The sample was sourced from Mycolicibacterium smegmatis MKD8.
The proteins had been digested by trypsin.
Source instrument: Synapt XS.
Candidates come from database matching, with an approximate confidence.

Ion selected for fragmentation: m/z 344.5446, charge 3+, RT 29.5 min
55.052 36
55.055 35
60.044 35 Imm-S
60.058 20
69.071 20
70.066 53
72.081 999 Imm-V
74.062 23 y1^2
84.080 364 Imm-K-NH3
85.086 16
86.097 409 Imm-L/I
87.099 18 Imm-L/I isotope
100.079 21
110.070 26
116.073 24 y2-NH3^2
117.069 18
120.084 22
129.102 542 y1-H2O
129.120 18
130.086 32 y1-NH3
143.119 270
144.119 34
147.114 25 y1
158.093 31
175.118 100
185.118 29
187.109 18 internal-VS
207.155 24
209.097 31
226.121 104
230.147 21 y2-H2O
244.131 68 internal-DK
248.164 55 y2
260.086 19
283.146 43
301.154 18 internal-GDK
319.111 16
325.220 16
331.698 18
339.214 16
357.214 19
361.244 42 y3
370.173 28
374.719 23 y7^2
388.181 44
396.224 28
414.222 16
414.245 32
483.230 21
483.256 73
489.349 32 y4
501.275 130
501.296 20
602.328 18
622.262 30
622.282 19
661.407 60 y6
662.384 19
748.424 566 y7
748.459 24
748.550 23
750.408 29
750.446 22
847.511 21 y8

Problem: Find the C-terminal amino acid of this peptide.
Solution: K = lysine.

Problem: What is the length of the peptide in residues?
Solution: Its length is 10 residues.

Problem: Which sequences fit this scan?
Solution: IAVSGDKLTK - 0.98